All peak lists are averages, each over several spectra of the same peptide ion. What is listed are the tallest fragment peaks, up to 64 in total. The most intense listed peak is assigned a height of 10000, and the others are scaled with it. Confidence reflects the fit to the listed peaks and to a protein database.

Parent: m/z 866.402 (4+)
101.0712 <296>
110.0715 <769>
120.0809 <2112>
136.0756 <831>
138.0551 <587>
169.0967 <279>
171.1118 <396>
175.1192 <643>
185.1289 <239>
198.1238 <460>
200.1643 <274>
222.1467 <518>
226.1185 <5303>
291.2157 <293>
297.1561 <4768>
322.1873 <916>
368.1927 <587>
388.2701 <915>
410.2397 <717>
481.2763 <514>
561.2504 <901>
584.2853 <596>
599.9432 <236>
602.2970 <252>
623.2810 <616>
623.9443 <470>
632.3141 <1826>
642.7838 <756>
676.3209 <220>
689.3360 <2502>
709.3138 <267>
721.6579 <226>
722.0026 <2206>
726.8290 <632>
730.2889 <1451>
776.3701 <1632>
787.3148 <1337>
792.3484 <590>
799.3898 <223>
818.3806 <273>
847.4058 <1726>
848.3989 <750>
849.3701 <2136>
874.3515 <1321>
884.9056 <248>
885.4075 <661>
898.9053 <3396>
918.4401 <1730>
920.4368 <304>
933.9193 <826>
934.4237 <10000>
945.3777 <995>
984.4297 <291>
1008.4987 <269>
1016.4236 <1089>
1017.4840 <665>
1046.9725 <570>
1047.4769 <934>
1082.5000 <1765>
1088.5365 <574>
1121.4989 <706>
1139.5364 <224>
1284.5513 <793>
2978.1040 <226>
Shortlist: {"(+144.10)-FC(+57.02)QEFQHYPAMGGVAPQALAVAASGPGSS(+79.97)FR": "55%", "(+144.10)-FC(+57.02)QEFQHYPAMGGVAPQALAVAASGPGS(+79.97)SFR": "45%"}
Localization is not certain.
Labelled peaks, taking the likeliest candidate:
101.0712 <296> [imm(Q)]
110.0715 <769> [imm(H)]
120.0809 <2112> [imm(F)]
136.0756 <831> [imm(Y)]
138.0551 <587> [?]
169.0967 <279> [int. PA]
171.1118 <396> [int. VA]
175.1192 <643> [y1]
185.1289 <239> [int. AL]
198.1238 <460> [int. PQ-CO]
200.1643 <274> [?]
222.1467 <518> [?]
226.1185 <5303> [int. PQ]
291.2157 <293> [?]
297.1561 <4768> [int. APQ]
322.1873 <916> [y2]
368.1927 <587> [int. APQA]
388.2701 <915> [?]
410.2397 <717> [int. PQAL]
481.2763 <514> [int. PQALA]
561.2504 <901> [b7 2+]
584.2853 <596> [?]
599.9432 <236> [?]
602.2970 <252> [?]
623.2810 <616> [?]
623.9443 <470> [?]
632.3141 <1826> [y6-H3PO4]
642.7838 <756> [b8 2+]
676.3209 <220> [?]
689.3360 <2502> [y7-H3PO4]
709.3138 <267> [b4]
721.6579 <226> [?]
722.0026 <2206> [?]
726.8290 <632> [b10 2+]
730.2889 <1451> [y6]
776.3701 <1632> [y8-H3PO4]
787.3148 <1337> [y7]
792.3484 <590> [b11 2+]
799.3898 <223> [?]
818.3806 <273> [?]
847.4058 <1726> [y9-H3PO4]
848.3989 <750> [y9-H3PO4 iso1]
849.3701 <2136> [b13 2+]
874.3515 <1321> [y8]
884.9056 <248> [?]
885.4075 <661> [?]
898.9053 <3396> [b14 2+]
918.4401 <1730> [y10-H3PO4]
920.4368 <304> [?]
933.9193 <826> [?]
934.4237 <10000> [b15 2+]
945.3777 <995> [y9]
984.4297 <291> [b6]
1008.4987 <269> [?]
1016.4236 <1089> [y10]
1017.4840 <665> [?]
1046.9725 <570> [b17 2+]
1047.4769 <934> [b17 2+ iso1]
1082.5000 <1765> [b18 2+]
1088.5365 <574> [?]
1121.4989 <706> [b7]
1139.5364 <224> [?]
1284.5513 <793> [b8]
2978.1040 <226> [?]

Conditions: The analysed material came from Mus musculus. MS/MS fragmentation: HCD.